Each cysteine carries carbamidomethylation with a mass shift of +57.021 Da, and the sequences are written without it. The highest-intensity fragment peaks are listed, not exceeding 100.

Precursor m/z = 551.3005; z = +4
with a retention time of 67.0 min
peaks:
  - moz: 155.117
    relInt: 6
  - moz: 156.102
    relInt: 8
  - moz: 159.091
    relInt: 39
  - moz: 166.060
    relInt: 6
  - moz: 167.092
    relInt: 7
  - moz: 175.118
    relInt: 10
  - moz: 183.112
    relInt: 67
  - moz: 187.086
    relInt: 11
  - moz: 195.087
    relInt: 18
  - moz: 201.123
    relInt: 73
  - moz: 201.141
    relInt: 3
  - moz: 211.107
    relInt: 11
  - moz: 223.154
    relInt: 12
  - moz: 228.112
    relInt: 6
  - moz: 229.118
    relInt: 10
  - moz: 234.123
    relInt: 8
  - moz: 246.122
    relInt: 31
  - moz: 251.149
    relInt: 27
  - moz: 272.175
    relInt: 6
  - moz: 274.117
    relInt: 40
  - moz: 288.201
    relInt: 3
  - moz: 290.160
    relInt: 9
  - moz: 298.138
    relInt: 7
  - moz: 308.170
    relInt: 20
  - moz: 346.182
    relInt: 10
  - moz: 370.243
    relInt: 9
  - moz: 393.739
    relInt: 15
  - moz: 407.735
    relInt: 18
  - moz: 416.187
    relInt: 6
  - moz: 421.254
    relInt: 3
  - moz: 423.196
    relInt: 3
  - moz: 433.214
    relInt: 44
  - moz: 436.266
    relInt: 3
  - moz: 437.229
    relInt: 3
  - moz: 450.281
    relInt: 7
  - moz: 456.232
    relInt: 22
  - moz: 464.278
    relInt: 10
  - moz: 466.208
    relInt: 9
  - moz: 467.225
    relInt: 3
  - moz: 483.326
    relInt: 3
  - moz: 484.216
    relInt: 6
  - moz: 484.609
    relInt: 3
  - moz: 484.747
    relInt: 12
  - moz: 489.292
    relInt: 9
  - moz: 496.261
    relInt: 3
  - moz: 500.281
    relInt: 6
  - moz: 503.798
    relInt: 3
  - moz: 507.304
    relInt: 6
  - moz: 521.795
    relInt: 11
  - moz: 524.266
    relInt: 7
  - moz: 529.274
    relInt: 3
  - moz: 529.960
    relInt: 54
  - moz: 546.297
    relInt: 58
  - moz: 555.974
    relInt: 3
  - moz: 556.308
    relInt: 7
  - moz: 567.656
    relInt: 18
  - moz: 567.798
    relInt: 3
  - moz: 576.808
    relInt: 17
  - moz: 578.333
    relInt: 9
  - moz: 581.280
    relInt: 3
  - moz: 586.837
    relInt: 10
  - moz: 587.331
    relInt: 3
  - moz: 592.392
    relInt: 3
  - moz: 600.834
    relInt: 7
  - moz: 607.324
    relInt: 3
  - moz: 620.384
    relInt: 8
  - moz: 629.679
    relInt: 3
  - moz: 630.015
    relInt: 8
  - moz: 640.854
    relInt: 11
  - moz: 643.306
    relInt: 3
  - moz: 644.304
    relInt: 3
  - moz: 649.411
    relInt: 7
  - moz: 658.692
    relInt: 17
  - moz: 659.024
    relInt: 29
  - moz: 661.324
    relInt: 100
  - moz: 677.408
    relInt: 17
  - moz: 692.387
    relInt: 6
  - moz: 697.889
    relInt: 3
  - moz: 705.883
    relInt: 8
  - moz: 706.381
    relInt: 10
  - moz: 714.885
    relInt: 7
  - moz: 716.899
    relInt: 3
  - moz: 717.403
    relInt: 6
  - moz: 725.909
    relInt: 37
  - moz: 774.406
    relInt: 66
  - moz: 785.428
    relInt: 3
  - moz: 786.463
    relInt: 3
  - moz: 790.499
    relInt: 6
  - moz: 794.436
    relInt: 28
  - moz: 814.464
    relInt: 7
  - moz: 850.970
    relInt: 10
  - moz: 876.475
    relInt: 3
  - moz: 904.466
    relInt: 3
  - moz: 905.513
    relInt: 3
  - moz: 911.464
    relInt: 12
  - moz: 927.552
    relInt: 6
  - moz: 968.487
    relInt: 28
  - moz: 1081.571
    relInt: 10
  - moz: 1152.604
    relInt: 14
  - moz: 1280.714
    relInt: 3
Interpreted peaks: 175.118 = y1 +R; 346.182 = y3 +GN; 433.214 = y4 +S; 546.297 = y5 +L; 661.324 = y6 +D; 774.406 = y7 +L; 911.464 = y8 +H; 456.232 = y8++; 968.487 = y9 +G; 484.747 = y9++; 1081.571 = y10 +L; 1152.604 = y11 +A; 576.808 = y11++; 640.854 = y12++ +K; 725.909 = y14++ +GL; 794.436 = y15++ +H; 529.960 = y15+++; 850.970 = y16++ +L; 567.656 = y16+++; 629.679 = y17+++ +W; 658.692 = y18+++ +S; 229.118 = b2 +EV; 714.885 = b13++; 416.187 = y4-NH3; 529.274 = y5-NH3; 567.798 = y11-H2O++; 716.899 = y14-H2O++; 785.428 = y15-H2O++; 211.107 = b2-H2O; 298.138 = b3-H2O; 484.216 = b4-H2O; 904.466 = b8-H2O; 705.883 = b13-H2O++; 706.381 = b13-NH3++; 876.475 = b16-H2O++; 201.123 = a2; 167.092 = int HG-CO; 195.087 = int HG; 223.154 = int LH-CO; 246.122 = int SW-CO; 251.149 = int LH; 274.117 = int SW; 308.170 = int LHG; 370.243 = int GLKA; 421.254 = int LHGL; 423.196 = int GHLD; 436.266 = int HGLK; 437.229 = int WLH; 159.091 = Imm-W; 659.024 = y18+++ isotope
Plausible peptides:
#1 EVSWLHGLKALGHLDLSGNR 0.99
Formula: C98H156N30O28
Bonds covered: 16 of 19
Species: Homo sapiens
Neutral mass: 2201.173 Da

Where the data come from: Sample organism: Homo sapiens. These are HCD spectra.